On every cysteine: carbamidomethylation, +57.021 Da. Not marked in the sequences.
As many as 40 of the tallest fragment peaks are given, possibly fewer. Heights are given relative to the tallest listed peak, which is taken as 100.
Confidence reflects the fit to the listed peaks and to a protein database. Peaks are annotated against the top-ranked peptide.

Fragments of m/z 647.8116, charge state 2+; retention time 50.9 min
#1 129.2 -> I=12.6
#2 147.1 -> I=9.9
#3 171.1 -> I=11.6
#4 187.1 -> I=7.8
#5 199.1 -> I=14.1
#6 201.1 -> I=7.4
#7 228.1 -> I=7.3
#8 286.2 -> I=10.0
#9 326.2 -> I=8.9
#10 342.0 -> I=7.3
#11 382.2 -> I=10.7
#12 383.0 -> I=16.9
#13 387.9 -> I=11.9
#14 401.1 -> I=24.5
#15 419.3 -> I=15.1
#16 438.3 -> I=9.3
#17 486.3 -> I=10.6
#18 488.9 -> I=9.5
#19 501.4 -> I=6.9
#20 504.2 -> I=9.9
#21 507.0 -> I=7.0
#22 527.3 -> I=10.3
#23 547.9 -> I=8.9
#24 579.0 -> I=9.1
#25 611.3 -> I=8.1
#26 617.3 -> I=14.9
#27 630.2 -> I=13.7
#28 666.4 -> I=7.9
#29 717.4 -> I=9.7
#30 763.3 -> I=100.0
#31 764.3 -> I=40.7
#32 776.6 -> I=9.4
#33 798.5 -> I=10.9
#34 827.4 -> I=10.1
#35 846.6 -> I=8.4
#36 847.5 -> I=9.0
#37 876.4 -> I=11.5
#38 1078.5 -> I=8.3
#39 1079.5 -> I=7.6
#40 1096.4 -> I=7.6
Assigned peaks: y1 +K 147.1 | y3 +YQ 438.3 | y5 +LD 666.4 | y6 +P 763.3 | y6 2+ 382.2 | y7 +I 876.4 | y9 +SD 1078.5 | b4 419.3 | y1-H2O 129.2 | b2-H2O 199.1 | b3-H2O 286.2 | b4-H2O 401.1 | b6-H2O 611.3 | y6 isotope 764.3
Sequence: ESSDIPLDYQK (prob. 99%)
PTMs: none
Chemical formula: C56H87N13O22
Monoisotopic mass: 1293.6089 Da
Precursor mass error: -0.2 ppm
Intensity explained: 53%
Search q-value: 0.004
Protein match: Apolipoprotein B-100 (apoba, A0A8N7T7N7)
Species: Danio rerio
Order not shown by the fragments: E1-S2, S3-D4, L7-D8, Y9-Q10

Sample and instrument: The sample was obtained from Danio rerio. Experimental condition: material: extracellular vesicles. The enzyme used for digestion was trypsin. MS/MS on LTQ Orbitrap, fragmentation by HCD. Fragment tolerance: 0.5 m/z.